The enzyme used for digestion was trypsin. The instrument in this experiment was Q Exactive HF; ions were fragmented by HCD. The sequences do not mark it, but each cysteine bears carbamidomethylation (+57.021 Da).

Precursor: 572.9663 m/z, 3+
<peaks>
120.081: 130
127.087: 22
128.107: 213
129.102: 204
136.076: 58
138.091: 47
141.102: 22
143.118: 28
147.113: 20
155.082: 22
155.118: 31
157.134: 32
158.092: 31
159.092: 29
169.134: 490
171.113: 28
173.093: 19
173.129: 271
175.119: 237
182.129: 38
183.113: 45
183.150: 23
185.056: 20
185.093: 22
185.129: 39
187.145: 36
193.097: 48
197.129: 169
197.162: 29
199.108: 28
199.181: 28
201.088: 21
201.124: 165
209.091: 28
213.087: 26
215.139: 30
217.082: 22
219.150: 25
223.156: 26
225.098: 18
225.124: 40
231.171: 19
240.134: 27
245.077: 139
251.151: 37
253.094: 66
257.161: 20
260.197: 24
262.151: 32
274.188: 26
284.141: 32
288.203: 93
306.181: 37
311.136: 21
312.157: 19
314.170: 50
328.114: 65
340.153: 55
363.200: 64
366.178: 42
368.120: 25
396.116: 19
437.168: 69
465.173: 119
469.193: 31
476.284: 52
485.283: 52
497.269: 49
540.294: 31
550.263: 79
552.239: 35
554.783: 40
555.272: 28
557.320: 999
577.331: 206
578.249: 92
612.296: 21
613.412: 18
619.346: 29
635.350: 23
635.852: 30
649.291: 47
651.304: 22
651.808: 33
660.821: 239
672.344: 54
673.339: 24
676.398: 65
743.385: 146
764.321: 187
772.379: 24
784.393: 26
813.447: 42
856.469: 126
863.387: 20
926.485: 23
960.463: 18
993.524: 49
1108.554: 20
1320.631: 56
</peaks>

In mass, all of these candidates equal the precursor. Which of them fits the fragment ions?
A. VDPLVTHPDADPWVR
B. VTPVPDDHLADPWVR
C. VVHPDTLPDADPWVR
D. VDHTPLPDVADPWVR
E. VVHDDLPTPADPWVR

B, peptide VTPVPDDHLADPWVR.

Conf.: 0.90
Peaks accounted for: 158.09 -> y_1-NH3, 159.09 -> immonium W, 173.13 -> a_2, 175.12 -> y_1, 183.11 -> b_2-H2O, 201.12 -> b_2, 257.16 -> y_2-NH3, 274.19 -> y_2, 312.16 -> VPD internal, 328.11 -> PDD internal, 366.18 -> DHL internal, 368.12 -> DDH internal, 465.17 -> PDDH internal, 476.28 -> b_5-H2O, 497.27 -> y_8 2+, 540.29 -> y_4-NH3, 554.78 -> y_9 2+, 557.32 -> y_4, 612.30 -> y_10 2+, 649.29 -> PDDHLA internal, 651.81 -> y_11-H2O 2+, 660.82 -> y_11 2+, 672.34 -> y_5, 743.39 -> y_6, 856.47 -> y_7, 993.52 -> y_8, 1108.55 -> y_9, 1320.63 -> y_11